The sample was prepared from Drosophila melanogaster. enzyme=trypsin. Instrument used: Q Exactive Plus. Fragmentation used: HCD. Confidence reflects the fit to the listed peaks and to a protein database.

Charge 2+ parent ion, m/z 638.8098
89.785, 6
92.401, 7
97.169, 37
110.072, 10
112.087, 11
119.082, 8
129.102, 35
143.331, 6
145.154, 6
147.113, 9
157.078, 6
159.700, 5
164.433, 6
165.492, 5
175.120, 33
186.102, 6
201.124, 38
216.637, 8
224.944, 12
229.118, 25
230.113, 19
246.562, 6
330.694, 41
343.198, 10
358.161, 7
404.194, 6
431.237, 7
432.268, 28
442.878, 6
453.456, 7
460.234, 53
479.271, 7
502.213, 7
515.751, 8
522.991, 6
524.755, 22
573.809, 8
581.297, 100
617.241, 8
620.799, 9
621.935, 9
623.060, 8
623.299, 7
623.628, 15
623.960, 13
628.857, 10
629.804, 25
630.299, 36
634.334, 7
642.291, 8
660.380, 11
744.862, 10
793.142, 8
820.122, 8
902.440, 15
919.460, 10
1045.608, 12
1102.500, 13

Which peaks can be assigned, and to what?
- 175.120: y(1)
- 432.268: y(3)
- 660.380: y(5)
- 330.694: y(5)^2+
- 919.460: y(8)
- 460.234: y(8)^2+
- 524.755: y(9)^2+
- 581.297: y(10)^2+
- 229.118: b(2)
- 358.161: b(3)
- 502.213: b(5)
- 617.241: b(6)
- 1102.500: b(10)
- 902.440: y(8)-NH3
- 515.751: y(9)-H2O^2+
- 201.124: a(2)
- 629.804: parent-H2O^2+
- 630.299: parent-NH3^2+
- 112.087: immonium R-NH3

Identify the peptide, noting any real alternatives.
* DIEGSDIDTRR (very high)

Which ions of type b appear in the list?
b2, b3, b5, b6 and b10.